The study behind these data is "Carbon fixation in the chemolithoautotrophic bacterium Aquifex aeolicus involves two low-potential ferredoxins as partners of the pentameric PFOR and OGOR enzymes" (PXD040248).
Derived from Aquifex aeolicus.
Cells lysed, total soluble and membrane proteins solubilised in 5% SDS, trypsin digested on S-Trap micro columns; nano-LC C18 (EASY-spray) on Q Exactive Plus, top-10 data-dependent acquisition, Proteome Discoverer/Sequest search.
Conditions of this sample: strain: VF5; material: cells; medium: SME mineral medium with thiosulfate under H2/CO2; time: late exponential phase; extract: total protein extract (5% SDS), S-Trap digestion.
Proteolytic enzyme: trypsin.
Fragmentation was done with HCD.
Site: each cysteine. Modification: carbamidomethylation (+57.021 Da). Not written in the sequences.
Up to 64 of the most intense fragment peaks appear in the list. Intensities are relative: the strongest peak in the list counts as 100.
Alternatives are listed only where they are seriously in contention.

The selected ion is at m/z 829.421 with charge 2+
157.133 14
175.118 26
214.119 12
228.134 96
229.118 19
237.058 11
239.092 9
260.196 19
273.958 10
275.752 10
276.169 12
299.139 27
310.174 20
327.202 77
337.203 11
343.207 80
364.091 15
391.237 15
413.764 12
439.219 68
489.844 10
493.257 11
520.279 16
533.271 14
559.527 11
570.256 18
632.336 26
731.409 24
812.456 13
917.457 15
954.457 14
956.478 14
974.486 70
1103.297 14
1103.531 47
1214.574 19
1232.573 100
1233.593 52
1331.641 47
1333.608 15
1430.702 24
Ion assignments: y1 = 175.118, internal NV = 214.119, b2 = 228.134, internal VE = 229.118, y2 = 276.169, b3-NH3 = 310.174, b3 = 327.202, y4 = 533.271, y5 = 632.336, y6 = 731.409, y8 = 917.457, y9-H2O = 956.478, y9 = 974.486, y10 = 1103.531, y11-H2O = 1214.574, y11 = 1232.573, y12 = 1331.641, y13 = 1430.702
Candidates, best first: {"INVVEEGGEVVQETR": "99%"}
Modifications: none | Formula: C69H116N20O27 | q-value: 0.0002 | Taxon: Aquifex aeolicus | Neutral mass: 1656.827 Da | Peptide ends: one end was not made by the enzyme